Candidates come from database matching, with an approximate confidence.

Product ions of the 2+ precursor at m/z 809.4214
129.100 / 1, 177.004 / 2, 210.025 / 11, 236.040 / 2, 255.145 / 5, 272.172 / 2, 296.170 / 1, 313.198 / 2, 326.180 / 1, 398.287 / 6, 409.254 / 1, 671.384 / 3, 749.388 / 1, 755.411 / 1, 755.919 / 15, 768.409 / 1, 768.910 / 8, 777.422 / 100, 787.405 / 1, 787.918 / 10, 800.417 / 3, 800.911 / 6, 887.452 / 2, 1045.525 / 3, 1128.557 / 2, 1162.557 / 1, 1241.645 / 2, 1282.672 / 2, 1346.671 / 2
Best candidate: (carb)-LRIM(ox)GTSEASGLAPR
Conf.: 90%
Other contenders: none
Mods: carbamylation on the N-terminus and oxidation on M4; Backbone bonds with an ion: 7 of 14; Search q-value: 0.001; Stretches of unproven order: L1-R2, I3-M4, G5-T6, A9-G11, L12-A13, P14-R15
What each peak is:
129.100 / 1 <a1>, 177.004 / 2 <?>, 210.025 / 11 <?>, 236.040 / 2 <?>, 255.145 / 5 <y2-NH3>, 272.172 / 2 <y2>, 296.170 / 1 <b2-NH3>, 313.198 / 2 <b2>, 326.180 / 1 <y3-NH3>, 398.287 / 6 <a3>, 409.254 / 1 <b3-NH3>, 671.384 / 3 <y7>, 749.388 / 1 <?>, 755.411 / 1 <?>, 755.919 / 15 <?>, 768.409 / 1 <?>, 768.910 / 8 <?>, 777.422 / 100 <p-CH4SO^2>, 787.405 / 1 <?>, 787.918 / 10 <?>, 800.417 / 3 <y8>, 800.911 / 6 <p-NH3^2>, 887.452 / 2 <y9>, 1045.525 / 3 <y11>, 1128.557 / 2 <y12-CH4SO>, 1162.557 / 1 <b11>, 1241.645 / 2 <y13-CH4SO>, 1282.672 / 2 <b13-CH4SO>, 1346.671 / 2 <b13>

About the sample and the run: The sample analysed here came from Arabidopsis thaliana. The sample was digested using trypsin. The instrument was Q Exactive Plus.